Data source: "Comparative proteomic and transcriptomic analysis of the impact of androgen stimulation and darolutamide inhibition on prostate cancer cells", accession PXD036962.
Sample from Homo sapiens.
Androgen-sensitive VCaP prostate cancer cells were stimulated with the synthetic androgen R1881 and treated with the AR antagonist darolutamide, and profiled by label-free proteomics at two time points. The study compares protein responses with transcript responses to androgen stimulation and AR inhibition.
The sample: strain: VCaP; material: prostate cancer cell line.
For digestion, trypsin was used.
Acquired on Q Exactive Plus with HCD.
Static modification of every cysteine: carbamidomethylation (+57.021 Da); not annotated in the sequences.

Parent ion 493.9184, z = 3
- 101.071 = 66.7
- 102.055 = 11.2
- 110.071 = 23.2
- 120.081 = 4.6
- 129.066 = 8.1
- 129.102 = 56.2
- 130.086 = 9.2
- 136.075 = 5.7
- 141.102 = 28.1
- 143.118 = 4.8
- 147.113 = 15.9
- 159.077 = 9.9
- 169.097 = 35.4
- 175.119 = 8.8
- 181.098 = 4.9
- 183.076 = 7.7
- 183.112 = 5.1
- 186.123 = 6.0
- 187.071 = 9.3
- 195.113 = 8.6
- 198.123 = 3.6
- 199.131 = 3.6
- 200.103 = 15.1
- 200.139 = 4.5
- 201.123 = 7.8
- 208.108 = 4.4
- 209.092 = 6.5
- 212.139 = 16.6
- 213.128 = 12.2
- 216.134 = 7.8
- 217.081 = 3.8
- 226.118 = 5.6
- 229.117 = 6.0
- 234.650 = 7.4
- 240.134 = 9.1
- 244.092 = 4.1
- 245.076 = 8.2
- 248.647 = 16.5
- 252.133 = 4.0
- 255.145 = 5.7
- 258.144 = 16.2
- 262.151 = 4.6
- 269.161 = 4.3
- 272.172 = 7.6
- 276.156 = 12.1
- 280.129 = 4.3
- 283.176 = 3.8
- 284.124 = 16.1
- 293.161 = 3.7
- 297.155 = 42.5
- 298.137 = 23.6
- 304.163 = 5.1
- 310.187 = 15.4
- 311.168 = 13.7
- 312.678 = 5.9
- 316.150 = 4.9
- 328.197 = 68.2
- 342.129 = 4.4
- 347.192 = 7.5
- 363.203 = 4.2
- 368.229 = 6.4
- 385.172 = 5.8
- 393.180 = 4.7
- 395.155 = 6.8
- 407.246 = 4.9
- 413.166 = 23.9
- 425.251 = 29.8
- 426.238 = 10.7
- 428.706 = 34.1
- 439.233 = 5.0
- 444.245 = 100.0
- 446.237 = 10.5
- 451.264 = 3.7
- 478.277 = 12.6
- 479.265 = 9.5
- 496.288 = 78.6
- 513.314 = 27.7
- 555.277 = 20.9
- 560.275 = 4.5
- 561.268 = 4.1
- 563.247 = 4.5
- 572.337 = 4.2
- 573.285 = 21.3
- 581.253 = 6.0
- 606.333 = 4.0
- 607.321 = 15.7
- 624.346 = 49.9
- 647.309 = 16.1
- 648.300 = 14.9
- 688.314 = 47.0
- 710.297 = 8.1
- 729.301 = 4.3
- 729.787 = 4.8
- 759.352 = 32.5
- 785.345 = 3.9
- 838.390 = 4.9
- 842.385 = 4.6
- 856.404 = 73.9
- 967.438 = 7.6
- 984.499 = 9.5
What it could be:
- KAQPAQPADEPAEK [99%]
PTMs: none; Elemental formula: C63H102N18O23; Intensity explained: 75%; Cleavages seen: 12 of 13; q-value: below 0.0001; Protein: Proteasome subunit alpha type-1 (PSMA1, P25786); Location: 243-256; Protein's organism: Homo sapiens; Neutral mass: 1478.733 Da
Labelled peaks:
m/z 147.113: y1+
m/z 276.156: y2+
m/z 347.192: y3+
m/z 444.245: y4+
m/z 573.285: y5+
m/z 688.314: y6+
m/z 759.352: y7+
m/z 856.404: y8+
m/z 428.706: y8++
m/z 200.139: b2+
m/z 328.197: b3+
m/z 425.251: b4+
m/z 213.128: b4++
m/z 496.288: b5+
m/z 248.647: b5++
m/z 624.346: b6+
m/z 312.678: b6++
m/z 129.102: y1-H2O+
m/z 130.086: y1-NH3+
m/z 258.144: y2-H2O+
m/z 426.238: y4-H2O+
m/z 555.277: y5-H2O+
m/z 838.390: y8-H2O+
m/z 967.438: y9-NH3+
m/z 183.112: b2-NH3+
m/z 310.187: b3-H2O+
m/z 311.168: b3-NH3+
m/z 478.277: b5-H2O+
m/z 479.265: b5-NH3+
m/z 240.134: b5-NH3++
m/z 606.333: b6-H2O+
m/z 607.321: b6-NH3+
m/z 304.163: b6-NH3++
m/z 141.102: internal PA-CO
m/z 159.077: internal AD-CO
m/z 169.097: internal PA
m/z 187.071: internal AD
m/z 198.123: internal QP-CO
m/z 200.103: internal AQ
m/z 217.081: internal DE-CO
m/z 226.118: internal QP
m/z 245.076: internal DE
m/z 284.124: internal PAD
m/z 297.155: internal AQP
m/z 342.129: internal DEP
m/z 413.166: internal PADE
m/z 581.253: internal PADEPA
m/z 101.071: immonium Q
m/z 102.055: immonium E